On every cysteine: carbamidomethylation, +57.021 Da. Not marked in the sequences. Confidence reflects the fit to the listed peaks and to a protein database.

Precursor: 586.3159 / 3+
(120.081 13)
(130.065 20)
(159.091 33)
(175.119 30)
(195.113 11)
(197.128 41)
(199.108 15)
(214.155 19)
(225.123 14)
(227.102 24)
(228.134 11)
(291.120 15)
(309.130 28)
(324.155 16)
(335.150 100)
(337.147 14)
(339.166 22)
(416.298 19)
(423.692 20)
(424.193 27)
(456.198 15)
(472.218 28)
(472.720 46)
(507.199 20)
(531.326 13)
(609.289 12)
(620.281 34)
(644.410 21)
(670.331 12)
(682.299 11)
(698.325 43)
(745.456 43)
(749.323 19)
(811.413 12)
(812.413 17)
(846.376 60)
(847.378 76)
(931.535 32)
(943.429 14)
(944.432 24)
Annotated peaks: 175.12 [y1 +R]; 416.30 [y3 +KL]; 531.33 [y4 +D]; 644.41 [y5 +L]; 745.46 [y6 +T]; 931.54 [y7 +W]; 225.12 [b2-NH3]; 339.17 [b3-NH3]; 214.16 [a2]; 159.09 [Imm-W]
Hits:
1. QLNLNNEWTLDKLR (90%)
Elemental formula: C77H125N23O24; Monoisotopic mass: 1755.9268 Da; Mass error: -0.5 ppm; Share of listed intensity explained: 24%; Bond coverage: 6 of 13; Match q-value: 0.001; Measured neutral mass: 1755.926 Da
Probable second peptide in the scan: GNHFEILPPELGDCR (3+, m/z 585.28): 309.13 [b3]; 335.15 [y2]; 456.20 [b4]; 507.20 [y4]; 620.28 [y5]; 698.33 [b6]; 749.32 [y6]; 811.41 [b7]; 846.38 [y7]; 943.43 [y8]

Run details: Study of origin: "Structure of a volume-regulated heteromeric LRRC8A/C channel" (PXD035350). Species listed for the study: Homo sapiens and Mus musculus. Digest: trypsin. Run on Orbitrap Exploris 480.